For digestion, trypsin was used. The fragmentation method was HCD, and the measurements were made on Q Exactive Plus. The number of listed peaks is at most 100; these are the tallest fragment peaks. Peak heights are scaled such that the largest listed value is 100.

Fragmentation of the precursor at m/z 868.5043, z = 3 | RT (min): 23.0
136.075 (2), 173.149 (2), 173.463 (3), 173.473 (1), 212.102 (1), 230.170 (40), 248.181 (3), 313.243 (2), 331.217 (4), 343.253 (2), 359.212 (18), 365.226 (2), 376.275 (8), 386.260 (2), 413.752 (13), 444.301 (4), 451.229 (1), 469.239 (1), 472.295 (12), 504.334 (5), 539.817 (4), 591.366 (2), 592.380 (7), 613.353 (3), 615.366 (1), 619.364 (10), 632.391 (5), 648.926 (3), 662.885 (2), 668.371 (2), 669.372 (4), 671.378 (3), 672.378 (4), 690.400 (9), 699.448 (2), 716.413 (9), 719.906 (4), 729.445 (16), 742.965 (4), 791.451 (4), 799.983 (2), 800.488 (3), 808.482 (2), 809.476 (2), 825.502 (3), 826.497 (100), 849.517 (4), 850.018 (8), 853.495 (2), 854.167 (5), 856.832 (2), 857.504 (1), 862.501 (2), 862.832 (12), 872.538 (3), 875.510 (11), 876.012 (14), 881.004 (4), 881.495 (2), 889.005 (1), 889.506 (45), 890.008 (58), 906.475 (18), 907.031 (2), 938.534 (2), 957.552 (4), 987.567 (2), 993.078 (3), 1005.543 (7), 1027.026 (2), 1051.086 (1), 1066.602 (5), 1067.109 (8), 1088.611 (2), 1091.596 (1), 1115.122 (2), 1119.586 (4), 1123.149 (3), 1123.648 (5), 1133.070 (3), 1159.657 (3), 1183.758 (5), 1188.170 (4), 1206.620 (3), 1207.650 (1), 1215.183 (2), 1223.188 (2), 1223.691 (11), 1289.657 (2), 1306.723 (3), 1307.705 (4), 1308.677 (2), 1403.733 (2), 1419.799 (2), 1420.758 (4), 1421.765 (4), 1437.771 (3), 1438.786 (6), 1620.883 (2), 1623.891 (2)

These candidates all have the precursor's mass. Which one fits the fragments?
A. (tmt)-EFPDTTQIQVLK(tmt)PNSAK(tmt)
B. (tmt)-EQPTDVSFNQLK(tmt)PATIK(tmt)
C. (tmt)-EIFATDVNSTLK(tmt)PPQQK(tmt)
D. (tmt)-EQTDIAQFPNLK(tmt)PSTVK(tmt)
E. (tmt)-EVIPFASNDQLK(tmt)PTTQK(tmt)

Choice C ((tmt)-EIFATDVNSTLK(tmt)PPQQK(tmt)). In terms of matched b and y ions, the counts are 4 for A, 3 for B, 30 for C, 3 for D and 4 for E.

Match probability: 99%
Peak identities:
cleaved tag 230.170
a1 331.217
b1 359.212
y4^2 365.226
y1 376.275
y5^2 413.752
a2 444.301
int. PPQQ 451.229
b2 472.295
y2 504.334
a3 591.366
y6^2 592.380
y3-17 615.366
b3 619.364
y3 632.391
y7^2 648.926
b4 690.400
y8^2 699.448
y4 729.445
y9^2 742.965
b5 791.451
y10^2 799.983
y10^2 13C 800.488
y5-17 809.476
y5 826.497
y11^2 849.517
y11^2 13C 850.018
p-18^3 862.501
p-17^3 862.832
b12^2 889.506
b12^2 13C 890.008
b6 906.475
y12^2 907.031
y13^2 957.552
y14^2 993.078
b7 1005.543
y15^2 1066.602
y15^2 13C 1067.109
a8 1091.596
b8 1119.586
y16^2 1123.149
y16^2 13C 1123.648
y6 1183.758
b9 1206.620
b10-18 1289.657
b11-17 1403.733
b11 1420.758
b11 13C 1421.765